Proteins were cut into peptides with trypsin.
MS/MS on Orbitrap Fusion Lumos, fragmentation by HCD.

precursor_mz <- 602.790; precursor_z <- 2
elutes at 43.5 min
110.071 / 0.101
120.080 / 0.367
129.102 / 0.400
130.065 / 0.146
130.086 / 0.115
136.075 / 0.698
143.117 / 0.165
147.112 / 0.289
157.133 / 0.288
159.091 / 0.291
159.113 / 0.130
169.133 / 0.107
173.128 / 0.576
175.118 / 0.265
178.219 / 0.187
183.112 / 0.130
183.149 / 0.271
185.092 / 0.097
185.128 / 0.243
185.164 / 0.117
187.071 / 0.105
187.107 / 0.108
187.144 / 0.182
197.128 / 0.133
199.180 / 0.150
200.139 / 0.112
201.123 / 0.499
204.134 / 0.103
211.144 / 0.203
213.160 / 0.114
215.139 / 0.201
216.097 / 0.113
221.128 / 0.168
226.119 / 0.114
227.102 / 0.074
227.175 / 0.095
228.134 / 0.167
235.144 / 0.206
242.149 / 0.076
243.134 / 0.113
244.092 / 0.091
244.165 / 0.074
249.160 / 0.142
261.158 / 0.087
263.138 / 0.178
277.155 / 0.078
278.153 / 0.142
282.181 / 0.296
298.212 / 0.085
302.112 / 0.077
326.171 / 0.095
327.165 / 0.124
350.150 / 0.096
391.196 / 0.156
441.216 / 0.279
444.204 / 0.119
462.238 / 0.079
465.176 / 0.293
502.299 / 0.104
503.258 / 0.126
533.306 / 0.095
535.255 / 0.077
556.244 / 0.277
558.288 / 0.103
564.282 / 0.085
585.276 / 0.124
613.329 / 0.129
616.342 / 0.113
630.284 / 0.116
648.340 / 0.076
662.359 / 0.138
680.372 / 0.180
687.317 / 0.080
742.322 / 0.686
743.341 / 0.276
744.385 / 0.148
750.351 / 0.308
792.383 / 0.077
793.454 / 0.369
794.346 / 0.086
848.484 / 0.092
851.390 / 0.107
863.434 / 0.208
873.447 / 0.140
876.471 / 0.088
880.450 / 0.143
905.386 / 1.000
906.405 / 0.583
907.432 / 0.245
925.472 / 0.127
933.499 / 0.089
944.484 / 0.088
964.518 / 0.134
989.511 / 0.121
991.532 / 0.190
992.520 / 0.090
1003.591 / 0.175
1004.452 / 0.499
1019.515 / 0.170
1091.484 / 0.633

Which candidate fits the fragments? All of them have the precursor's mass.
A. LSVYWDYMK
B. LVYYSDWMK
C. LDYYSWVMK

A, i.e. LSVYWDYMK. b and y ions that find a matching peak: 9 for A, 4 for B and 3 for C.

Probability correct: 99%
What each peak is:
905.39: y(6)
136.08: imm Y
742.32: y(5)
1091.48: y(8)
173.13: a(2)
1004.45: y(7)
201.12: b(2)
129.10: y(1)-H2O
282.18: b(3)-H2O
465.18: internal YWD
159.09: imm W
147.11: y(1)
441.22: y(3)
556.24: y(4)
278.15: y(2)
183.11: b(2)-H2O
130.09: y(1)-NH3